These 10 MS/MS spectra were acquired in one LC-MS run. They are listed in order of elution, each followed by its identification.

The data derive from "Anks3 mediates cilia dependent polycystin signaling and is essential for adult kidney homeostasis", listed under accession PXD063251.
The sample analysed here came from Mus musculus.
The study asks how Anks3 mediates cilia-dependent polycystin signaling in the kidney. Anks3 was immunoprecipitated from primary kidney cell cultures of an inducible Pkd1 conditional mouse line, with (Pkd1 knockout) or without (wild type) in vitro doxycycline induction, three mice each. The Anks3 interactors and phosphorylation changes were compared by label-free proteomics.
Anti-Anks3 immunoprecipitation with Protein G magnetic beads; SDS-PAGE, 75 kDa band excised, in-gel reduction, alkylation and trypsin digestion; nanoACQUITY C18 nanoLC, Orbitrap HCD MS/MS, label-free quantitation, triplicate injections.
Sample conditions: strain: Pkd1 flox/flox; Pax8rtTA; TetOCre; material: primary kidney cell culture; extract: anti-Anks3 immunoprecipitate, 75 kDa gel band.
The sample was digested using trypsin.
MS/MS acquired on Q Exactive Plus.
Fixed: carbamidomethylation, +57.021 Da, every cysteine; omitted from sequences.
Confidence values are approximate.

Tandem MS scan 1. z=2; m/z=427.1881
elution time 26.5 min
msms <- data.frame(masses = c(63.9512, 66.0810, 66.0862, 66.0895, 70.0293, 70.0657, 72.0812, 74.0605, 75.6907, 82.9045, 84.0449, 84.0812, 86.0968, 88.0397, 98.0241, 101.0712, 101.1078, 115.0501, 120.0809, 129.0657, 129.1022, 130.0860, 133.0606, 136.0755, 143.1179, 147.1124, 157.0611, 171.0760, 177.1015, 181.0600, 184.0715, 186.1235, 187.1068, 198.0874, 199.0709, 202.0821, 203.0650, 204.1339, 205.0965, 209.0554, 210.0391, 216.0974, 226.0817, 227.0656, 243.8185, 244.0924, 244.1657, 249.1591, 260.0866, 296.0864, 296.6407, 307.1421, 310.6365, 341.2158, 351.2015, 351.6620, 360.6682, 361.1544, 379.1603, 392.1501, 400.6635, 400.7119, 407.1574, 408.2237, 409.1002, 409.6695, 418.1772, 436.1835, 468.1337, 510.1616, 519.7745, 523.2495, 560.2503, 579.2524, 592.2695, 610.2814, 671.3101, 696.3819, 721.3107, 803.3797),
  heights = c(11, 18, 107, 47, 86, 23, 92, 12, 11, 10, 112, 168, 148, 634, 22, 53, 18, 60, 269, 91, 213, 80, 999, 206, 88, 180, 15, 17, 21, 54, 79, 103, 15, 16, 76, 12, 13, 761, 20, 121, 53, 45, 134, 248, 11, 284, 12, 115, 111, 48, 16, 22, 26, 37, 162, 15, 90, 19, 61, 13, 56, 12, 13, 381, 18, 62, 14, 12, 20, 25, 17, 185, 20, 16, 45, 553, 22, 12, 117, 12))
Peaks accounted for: y1+ 147.1124 | y2+ 204.1339 | y3+ 351.2015 | y4+ 408.2237 | y5+ 523.2495 | y6+ 610.2814 | b2+ 244.0924 | y1-H2O+ 129.1022 | y1-NH3+ 130.0860 | y2-H2O+ 186.1235 | y2-NH3+ 187.1068 | y6-H2O+ 592.2695 | y6-H2O++ 296.6407 | y7-NH3+ 721.3107 | y7-H2O++ 360.6682 | b2-H2O+ 226.0817 | b2-NH3+ 227.0656 | a1+ 88.0397 | a2+ 216.0974 | p-H2O++ 418.1772 | int GF-CO 177.1015 | int SD 203.0650 | int GF 205.0965 | int SDG 260.0866 | int SDGF 407.1574 | immonium Q-NH3 84.0449 | immonium K-NH3 84.0812 | immonium Q 101.0712 | immonium K 101.1078 | immonium F 120.0809
Likeliest peptide: DQSDGFGK [0.99]

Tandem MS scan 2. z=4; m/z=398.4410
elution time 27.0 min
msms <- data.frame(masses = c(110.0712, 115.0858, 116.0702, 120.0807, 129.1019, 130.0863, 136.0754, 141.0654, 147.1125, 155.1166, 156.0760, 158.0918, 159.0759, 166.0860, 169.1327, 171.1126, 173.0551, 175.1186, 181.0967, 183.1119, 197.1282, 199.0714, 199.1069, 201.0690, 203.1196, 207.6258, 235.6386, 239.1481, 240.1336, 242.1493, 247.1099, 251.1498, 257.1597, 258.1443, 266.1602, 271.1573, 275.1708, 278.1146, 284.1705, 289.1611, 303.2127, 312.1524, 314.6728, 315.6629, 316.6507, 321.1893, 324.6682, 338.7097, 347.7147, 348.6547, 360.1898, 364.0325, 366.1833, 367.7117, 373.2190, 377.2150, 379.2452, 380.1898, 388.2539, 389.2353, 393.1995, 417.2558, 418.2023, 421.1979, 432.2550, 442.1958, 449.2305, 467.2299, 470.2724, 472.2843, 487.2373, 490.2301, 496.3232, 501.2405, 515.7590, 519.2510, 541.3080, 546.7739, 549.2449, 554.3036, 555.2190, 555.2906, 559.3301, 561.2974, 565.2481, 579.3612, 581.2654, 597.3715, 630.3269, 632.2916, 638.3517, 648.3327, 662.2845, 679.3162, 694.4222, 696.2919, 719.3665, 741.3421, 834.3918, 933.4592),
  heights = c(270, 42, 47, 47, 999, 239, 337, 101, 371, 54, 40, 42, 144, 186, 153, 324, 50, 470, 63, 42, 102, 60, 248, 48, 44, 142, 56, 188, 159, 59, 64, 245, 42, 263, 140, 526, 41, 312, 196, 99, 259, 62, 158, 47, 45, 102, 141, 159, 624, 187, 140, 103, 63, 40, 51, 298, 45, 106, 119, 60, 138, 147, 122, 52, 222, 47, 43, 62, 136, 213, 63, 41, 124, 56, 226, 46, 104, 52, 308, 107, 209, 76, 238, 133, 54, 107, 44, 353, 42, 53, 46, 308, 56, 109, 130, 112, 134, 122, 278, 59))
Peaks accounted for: y1+ 175.1186 | y2+ 303.2127 | y3+ 432.2550 | y4+ 561.2974 | y5+ 648.3327 | y5++ 324.6682 | y6+ 719.3665 | y6++ 360.1898 | y7+ 834.3918 | y8+ 933.4592 | y8++ 467.2299 | y9++ 515.7590 | y13+++ 487.2373 | y1-NH3+ 158.0918 | y3-H2O++ 207.6258 | y5-H2O++ 315.6629
Likeliest peptide: MDGEKPVDASEEKR [0.99]

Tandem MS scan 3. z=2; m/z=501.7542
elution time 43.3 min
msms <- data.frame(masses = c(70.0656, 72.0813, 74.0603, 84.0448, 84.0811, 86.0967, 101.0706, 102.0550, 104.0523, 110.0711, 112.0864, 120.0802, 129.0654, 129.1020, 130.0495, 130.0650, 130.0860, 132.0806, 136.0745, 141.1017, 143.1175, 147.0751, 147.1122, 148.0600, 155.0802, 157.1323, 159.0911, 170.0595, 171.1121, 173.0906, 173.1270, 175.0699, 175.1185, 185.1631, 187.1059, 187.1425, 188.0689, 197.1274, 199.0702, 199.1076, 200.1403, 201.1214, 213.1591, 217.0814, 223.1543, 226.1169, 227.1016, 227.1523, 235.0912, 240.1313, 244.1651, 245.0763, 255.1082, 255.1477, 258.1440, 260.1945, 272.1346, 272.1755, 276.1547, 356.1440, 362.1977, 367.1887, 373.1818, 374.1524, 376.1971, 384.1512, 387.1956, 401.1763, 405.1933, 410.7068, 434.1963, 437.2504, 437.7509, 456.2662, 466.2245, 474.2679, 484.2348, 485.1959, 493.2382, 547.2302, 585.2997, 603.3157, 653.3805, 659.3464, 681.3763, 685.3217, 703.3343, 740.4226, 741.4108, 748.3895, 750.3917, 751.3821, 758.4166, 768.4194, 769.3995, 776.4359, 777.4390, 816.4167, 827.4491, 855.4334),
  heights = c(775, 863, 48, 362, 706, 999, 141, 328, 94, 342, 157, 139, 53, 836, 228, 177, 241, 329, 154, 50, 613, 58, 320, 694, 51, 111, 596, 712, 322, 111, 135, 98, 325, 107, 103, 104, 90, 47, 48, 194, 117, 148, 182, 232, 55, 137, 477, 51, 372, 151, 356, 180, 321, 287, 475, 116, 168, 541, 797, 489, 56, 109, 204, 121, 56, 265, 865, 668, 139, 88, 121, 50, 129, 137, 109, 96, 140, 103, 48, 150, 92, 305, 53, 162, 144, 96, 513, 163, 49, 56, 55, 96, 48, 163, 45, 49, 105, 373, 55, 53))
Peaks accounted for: y1+ 148.0600 | y2+ 235.0912 | y5+ 547.2302 | y6+ 703.3343 | y7+ 816.4167 | b3+ 456.2662 | b5+ 681.3763 | b6+ 768.4194 | b7+ 855.4334 | y1-H2O+ 130.0495 | y2-H2O+ 217.0814 | y6-H2O+ 685.3217 | b6-H2O+ 750.3917 | b6-NH3+ 751.3821 | b6-NH3++ 376.1971 | a2+ 272.1755 | a5+ 653.3805 | a7+ 827.4491 | p-NH3++ 493.2382 | immonium P 70.0656 | immonium E-H2O 84.0448 | immonium L/I 86.0967 | immonium Q 101.0706 | immonium E 102.0550 | immonium R-NH3 112.0864 | immonium W 159.0911
Likeliest peptide: WIRPQSSE [0.99]

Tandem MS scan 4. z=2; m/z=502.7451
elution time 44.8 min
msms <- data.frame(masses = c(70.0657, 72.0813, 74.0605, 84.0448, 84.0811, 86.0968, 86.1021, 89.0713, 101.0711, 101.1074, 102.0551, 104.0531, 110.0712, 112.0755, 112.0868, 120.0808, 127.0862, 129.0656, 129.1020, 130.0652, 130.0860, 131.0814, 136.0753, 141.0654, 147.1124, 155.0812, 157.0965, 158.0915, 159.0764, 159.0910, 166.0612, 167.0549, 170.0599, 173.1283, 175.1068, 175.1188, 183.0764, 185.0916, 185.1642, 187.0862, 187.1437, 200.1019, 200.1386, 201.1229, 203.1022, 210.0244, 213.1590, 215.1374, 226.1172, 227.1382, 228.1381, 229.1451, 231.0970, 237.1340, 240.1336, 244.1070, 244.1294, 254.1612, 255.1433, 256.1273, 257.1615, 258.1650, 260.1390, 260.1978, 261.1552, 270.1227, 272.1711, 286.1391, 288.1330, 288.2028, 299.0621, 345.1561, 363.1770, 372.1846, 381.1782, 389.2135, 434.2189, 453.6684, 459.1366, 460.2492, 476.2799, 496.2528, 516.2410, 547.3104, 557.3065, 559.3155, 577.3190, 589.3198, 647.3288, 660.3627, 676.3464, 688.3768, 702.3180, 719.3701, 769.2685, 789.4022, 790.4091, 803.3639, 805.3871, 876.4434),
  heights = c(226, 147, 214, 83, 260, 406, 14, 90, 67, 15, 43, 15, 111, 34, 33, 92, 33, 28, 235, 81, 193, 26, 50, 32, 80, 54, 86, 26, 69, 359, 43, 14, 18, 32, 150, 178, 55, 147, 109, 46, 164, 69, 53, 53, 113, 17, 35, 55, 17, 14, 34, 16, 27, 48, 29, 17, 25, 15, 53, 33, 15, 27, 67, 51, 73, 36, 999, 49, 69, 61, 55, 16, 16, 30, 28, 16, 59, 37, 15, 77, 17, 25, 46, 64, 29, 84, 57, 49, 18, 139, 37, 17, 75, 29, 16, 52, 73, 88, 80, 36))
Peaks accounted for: y1+ 175.1188 | y3+ 363.1770 | y4+ 434.2189 | y5+ 547.3104 | y6+ 676.3464 | y7+ 805.3871 | b2+ 200.1019 | y1-NH3+ 158.0915 | b2-NH3+ 183.0764 | immonium E-H2O 84.0448 | immonium L/I 86.0968 | immonium Q 101.0711 | immonium E 102.0551 | immonium M 104.0531 | immonium R-NH3 112.0868
Likeliest peptide: AQEELAGMR [0.90]

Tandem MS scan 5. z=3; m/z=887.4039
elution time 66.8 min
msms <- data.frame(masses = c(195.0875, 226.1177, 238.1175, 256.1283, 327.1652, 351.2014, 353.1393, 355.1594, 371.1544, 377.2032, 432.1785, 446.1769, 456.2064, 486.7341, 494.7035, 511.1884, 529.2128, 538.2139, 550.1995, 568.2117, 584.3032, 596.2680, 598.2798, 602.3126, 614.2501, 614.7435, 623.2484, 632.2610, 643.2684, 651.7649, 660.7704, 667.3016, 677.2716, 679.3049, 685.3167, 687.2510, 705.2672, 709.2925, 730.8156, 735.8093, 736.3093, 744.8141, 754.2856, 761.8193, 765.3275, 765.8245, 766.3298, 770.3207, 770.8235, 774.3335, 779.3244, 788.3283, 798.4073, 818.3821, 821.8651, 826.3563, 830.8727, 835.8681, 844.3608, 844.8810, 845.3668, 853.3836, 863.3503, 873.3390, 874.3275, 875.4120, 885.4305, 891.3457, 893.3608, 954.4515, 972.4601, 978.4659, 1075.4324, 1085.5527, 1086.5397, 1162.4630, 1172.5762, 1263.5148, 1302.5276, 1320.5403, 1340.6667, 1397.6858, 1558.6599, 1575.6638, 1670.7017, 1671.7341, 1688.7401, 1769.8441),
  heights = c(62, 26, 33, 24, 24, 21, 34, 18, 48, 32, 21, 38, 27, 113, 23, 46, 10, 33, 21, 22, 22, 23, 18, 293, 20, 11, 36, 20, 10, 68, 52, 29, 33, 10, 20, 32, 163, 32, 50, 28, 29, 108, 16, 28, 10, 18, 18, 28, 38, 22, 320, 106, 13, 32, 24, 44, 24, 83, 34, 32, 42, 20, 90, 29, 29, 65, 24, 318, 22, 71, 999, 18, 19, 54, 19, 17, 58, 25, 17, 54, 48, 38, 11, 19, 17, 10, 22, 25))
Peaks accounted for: y3+ 377.2032 | y5+ 602.3126 | y7+ 818.3821 | y8+ 875.4120 | y9+ 972.4601 | y9++ 486.7341 | y10+ 1085.5527 | y11+ 1172.5762 | y13+ 1340.6667 | y14+ 1397.6858 | y18+ 1769.8441 | y18++ 885.4305 | y19++ 978.4659 | b2+ 195.0875 | b5+ 511.1884 | b6+ 568.2117 | b7+ 705.2672 | b7++ 353.1393 | b8+ 891.3457 | b8++ 446.1769 | b9++ 494.7035 | b10+ 1075.4324 | b10++ 538.2139 | b11+ 1162.4630 | b12+ 1263.5148 | b12++ 632.2610 | b13+ 1320.5403 | b13++ 660.7704 | b14++ 709.2925 | b15++ 744.8141 | b16+ 1575.6638 | b16++ 788.3283 | b17+ 1688.7401 | b17++ 844.8810 | y5-H2O+ 584.3032 | y9-H2O+ 954.4515 | b6-H2O+ 550.1995 | b7-H2O+ 687.2510 | b8-H2O+ 873.3390 | b8-NH3+ 874.3275 | b10-H2O++ 529.2128 | b12-H2O++ 623.2484 | b13-H2O+ 1302.5276 | b13-H2O++ 651.7649 | b15-H2O++ 735.8093 | b15-NH3++ 736.3093 | b16-H2O++ 779.3244 | b17-H2O++ 835.8681 | a7+ 677.2716 | a8+ 863.3503 | int PQ 226.1177 | int TGP-H2O 238.1175 | int TGP 256.1283 | int PQT 327.1652 | int EPQ 355.1594 | int PGSE 371.1544 | int EPQT 456.2064 | int PGSEPQ 596.2680
Likeliest peptide: HGNSDGHWPSSTGPASIPGSEPQTEK [0.99]

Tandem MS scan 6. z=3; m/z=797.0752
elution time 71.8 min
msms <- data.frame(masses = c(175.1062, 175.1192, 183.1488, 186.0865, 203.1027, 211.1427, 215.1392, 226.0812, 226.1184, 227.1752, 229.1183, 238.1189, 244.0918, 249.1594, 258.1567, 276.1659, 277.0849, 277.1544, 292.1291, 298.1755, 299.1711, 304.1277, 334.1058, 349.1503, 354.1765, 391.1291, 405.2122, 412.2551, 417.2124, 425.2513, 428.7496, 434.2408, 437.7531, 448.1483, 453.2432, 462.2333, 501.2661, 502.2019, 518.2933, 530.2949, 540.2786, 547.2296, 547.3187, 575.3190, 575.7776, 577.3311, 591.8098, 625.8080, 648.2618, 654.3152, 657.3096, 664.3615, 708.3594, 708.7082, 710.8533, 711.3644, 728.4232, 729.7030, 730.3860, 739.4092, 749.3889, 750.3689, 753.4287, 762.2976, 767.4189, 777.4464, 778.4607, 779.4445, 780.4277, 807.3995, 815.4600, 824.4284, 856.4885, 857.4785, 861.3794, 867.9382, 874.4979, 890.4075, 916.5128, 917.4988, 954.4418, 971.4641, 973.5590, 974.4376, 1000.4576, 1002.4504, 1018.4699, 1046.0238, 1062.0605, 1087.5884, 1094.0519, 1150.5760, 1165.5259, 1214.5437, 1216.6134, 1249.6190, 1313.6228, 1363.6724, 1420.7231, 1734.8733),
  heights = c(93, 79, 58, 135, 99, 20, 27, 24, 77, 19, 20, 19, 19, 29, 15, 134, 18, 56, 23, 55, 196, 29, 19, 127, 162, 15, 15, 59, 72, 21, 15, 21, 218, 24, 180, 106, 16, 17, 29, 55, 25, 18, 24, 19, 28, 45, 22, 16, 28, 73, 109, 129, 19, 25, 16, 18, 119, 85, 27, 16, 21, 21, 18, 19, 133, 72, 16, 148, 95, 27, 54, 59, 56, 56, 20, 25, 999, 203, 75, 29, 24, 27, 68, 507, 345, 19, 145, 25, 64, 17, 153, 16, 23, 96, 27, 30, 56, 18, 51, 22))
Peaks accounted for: y5+ 577.3311 | y6+ 664.3615 | y7+ 777.4464 | y8+ 874.4979 | y8++ 437.7531 | y9+ 973.5590 | y12+ 1363.6724 | y13+ 1420.7231 | y13++ 710.8533 | y15++ 824.4284 | y16+ 1734.8733 | y16++ 867.9382 | y21++ 1094.0519 | y21+++ 729.7030 | b2+ 203.1027 | y8-H2O+ 856.4885 | y8-NH3+ 857.4785 | y8-H2O++ 428.7496 | y21-CH4SO++ 1062.0605 | a2+ 175.1062 | int PGA 226.1184 | int PLS 298.1755 | int AQV 299.1711 | int GM[Oxidation]E 334.1058 | int PGAQ 354.1765 | int M[Oxidation]EN 391.1291 | int GM[Oxidation]EN 448.1483 | int PGAQV 453.2432 | int PGAQVS 540.2786
Likeliest peptide: TTPGAQVSNLGM[Oxidation]ENVPLSSTNKK [0.90]

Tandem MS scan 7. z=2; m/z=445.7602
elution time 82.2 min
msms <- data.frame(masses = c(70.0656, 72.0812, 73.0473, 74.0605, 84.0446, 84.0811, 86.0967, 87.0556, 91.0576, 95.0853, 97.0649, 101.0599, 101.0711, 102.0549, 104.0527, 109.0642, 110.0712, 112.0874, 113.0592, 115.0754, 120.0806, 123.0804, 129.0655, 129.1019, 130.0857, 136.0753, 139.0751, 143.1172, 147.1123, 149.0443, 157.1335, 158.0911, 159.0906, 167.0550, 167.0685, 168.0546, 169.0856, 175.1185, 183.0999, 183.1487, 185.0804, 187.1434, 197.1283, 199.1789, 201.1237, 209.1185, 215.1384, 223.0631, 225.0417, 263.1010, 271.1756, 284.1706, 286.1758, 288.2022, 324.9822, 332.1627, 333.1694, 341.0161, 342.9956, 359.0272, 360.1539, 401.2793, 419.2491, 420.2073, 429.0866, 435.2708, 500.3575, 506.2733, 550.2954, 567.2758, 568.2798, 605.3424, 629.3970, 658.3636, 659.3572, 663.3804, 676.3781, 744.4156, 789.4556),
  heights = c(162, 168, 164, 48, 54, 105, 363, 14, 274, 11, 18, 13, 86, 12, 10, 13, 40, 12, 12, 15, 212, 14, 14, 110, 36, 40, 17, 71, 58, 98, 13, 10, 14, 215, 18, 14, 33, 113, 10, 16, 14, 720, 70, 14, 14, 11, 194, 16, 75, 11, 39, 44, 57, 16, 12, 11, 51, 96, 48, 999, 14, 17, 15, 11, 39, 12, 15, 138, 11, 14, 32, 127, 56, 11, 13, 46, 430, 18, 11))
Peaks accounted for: y1+ 175.1185 | y2+ 288.2022 | y4+ 506.2733 | y5+ 605.3424 | y6+ 676.3781 | y7+ 789.4556 | b2+ 215.1384 | b3+ 286.1758 | y1-NH3+ 158.0911 | y2-NH3+ 271.1756 | y6-H2O+ 658.3636 | y6-NH3+ 659.3572 | b2-H2O+ 197.1283 | a1+ 74.0605 | a2+ 187.1434 | int SML 332.1627 | immonium V 72.0812 | immonium L/I 86.0967 | immonium M 104.0527 | immonium R-NH3 112.0874
Likeliest peptide: TLAVSMLR [0.99]

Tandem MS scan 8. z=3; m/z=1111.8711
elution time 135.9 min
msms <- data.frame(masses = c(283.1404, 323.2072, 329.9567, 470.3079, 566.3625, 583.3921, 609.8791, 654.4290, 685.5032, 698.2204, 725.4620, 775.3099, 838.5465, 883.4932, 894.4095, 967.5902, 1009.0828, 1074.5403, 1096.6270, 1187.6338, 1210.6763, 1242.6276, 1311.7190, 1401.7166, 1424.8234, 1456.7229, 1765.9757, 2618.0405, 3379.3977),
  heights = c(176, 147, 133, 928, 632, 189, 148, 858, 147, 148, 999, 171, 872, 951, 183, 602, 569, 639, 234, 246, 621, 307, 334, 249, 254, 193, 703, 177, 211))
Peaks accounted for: y4+ 470.3079 | y5+ 583.3921 | y6+ 654.4290 | y7+ 725.4620 | y8+ 838.5465 | y9+ 967.5902 | y10+ 1096.6270 | y11+ 1210.6763 | y12+ 1311.7190 | y13+ 1424.8234 | y16+ 1765.9757 | y16++ 883.4932 | y23++ 1242.6276 | y5-NH3+ 566.3625 | y27-H2O++ 1456.7229
Likeliest peptide: NSTTETTDGEDSSKDPPFLTNEELAALPVVR [0.90]

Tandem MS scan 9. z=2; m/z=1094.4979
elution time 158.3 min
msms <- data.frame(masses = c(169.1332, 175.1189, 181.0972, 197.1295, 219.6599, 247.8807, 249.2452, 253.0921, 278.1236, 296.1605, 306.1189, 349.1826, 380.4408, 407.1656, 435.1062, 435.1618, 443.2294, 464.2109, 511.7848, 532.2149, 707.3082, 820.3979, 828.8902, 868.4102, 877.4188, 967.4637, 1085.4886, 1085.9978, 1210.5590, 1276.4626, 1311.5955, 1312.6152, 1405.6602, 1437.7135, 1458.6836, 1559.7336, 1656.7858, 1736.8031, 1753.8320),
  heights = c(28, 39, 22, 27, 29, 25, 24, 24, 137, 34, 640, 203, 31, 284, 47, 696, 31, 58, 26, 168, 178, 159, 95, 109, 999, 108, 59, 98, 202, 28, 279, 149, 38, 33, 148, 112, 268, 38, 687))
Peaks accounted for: y1+ 175.1189 | y3+ 349.1826 | y4+ 464.2109 | y6+ 707.3082 | y7+ 820.3979 | y8+ 967.4637 | y10+ 1210.5590 | y11+ 1311.5955 | y12+ 1458.6836 | y13+ 1559.7336 | y14+ 1656.7858 | y14++ 828.8902 | y15+ 1753.8320 | y15++ 877.4188 | b3+ 306.1189 | b4+ 435.1618 | b5+ 532.2149 | y15-NH3+ 1736.8031 | y15-H2O++ 868.4102 | a3+ 278.1236 | a4+ 407.1656 | p-H2O++ 1085.4886 | p-NH3++ 1085.9978 | int PPT 296.1605 | int PPTF 443.2294
Likeliest peptide: [Gln->pyro-Glu]-QGHEPPTFTGWFLGWDSSR [0.99]

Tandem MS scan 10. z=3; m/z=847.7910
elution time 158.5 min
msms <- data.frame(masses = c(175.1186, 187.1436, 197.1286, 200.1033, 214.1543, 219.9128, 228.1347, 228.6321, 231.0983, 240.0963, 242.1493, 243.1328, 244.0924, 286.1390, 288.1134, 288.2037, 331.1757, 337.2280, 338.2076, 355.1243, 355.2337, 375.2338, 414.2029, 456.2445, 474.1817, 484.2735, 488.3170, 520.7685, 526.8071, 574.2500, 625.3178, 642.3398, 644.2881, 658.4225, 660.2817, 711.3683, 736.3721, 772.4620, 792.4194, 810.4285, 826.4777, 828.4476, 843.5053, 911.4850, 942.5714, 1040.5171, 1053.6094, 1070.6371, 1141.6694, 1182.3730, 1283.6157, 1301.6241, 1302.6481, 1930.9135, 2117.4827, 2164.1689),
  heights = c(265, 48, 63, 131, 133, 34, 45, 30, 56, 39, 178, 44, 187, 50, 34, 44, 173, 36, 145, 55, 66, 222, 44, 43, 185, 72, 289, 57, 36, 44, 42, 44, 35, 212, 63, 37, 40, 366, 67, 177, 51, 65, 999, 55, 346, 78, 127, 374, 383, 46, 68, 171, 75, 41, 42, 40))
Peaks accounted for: y1+ 175.1186 | y2+ 288.2037 | y3+ 375.2338 | y4+ 488.3170 | y6+ 658.4225 | y7+ 772.4620 | y8+ 843.5053 | y9+ 942.5714 | y10+ 1070.6371 | y11+ 1141.6694 | b2+ 242.1493 | b3+ 355.2337 | b4+ 484.2735 | b6+ 642.3398 | b8+ 828.4476 | b12+ 1301.6241 | y8-NH3+ 826.4777 | y10-NH3+ 1053.6094 | y10-H2O++ 526.8071 | b3-H2O+ 337.2280 | b3-NH3+ 338.2076 | b6-NH3+ 625.3178 | b7-H2O+ 711.3683 | b8-H2O+ 810.4285 | b9-H2O+ 911.4850 | b10-H2O+ 1040.5171 | b12-H2O+ 1283.6157 | a2+ 214.1543 | int AQ 200.1033 | int QV 228.1347 | int TE 231.0983 | int LE 243.1328 | int QD 244.0924 | int DVA 286.1390 | int TEQD 474.1817
Likeliest peptide: QILEGTSVTEQDVAQVANGILSIR [0.99]